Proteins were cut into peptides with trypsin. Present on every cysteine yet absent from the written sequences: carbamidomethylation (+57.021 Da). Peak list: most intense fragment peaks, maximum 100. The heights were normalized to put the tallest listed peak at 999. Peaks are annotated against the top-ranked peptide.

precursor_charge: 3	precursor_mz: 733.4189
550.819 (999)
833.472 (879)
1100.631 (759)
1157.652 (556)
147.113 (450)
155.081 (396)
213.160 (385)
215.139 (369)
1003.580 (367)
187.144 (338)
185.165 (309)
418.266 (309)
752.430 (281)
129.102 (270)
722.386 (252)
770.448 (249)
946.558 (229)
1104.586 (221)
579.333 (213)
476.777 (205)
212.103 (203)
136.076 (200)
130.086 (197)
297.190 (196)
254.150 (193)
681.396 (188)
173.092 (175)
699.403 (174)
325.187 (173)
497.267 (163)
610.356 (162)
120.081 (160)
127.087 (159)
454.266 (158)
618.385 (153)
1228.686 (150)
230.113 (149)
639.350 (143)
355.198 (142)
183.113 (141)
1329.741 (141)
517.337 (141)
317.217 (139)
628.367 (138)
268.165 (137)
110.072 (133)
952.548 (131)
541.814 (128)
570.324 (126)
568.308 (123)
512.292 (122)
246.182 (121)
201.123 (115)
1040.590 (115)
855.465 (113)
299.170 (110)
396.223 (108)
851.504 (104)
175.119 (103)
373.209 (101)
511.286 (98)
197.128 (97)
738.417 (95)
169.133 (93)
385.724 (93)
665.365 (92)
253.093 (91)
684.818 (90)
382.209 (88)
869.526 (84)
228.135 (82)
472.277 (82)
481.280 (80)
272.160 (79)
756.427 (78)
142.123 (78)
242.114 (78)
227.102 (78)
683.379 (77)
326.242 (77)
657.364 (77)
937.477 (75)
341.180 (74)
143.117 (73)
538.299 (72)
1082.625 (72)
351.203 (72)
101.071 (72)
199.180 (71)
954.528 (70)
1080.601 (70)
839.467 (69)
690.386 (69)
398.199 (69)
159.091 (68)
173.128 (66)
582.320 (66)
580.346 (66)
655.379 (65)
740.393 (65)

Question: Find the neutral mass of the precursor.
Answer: The calculation (m/z − 1.00728) × 3 returns 2197.235 Da.

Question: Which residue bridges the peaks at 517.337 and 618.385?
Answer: Observed 101.048, residue mass 101.048, matched to threonine (T).

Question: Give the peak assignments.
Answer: y1 +K (147.113), y2 +V (246.182), y3 +A (317.217), y4 +T (418.266), y5 +V (517.337), y6 +T (618.385), y8 +TN (833.472), y9 +L (946.558), y10 +G (1003.580), y11 +P (1100.631), y11^2+ (550.819), y12 +G (1157.652), y12^2+ (579.333), y13 +A (1228.686), y14 +T (1329.741), b2 +LT (215.139), b3 +G (272.160), b4 +T (373.209), b5 +V (472.277), b7 +GV (628.367), b8 +A (699.403), b9 +A (770.448), y1-H2O (129.102), y1-NH3 (130.086), y4-NH3^2+ (201.123), y11-H2O (1082.625), y11-H2O^2+ (541.814), y12-H2O^2+ (570.324), b2-H2O (197.128), b3-H2O (254.150), b4-H2O (355.198), b5-H2O (454.266), b6-H2O (511.286), b7-H2O (610.356), b8-H2O (681.396), b9-H2O (752.430), b10-H2O (851.504), b11-H2O (952.548), b13-H2O (1080.601), a2 (187.144), int(GP-CO) (127.087), int(GP) (155.081), int(TA) (173.092), int(GPG) (212.103), int(GVA) (228.135), int(TAG) (230.113), int(PGL) (268.165), int(GVAA) (299.170), int(GPGL) (325.187)

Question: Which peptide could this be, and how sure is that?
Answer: LTGTVGVAAVTAGPGLTNTVTAVK 99%

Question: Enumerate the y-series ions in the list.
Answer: y1, y2, y3, y4, y5, y6, y8, y9, y10, y11, y12, y13 and y14.

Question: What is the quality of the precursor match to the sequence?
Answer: Theoretical m/z 733.4179; mass error +1.4 ppm.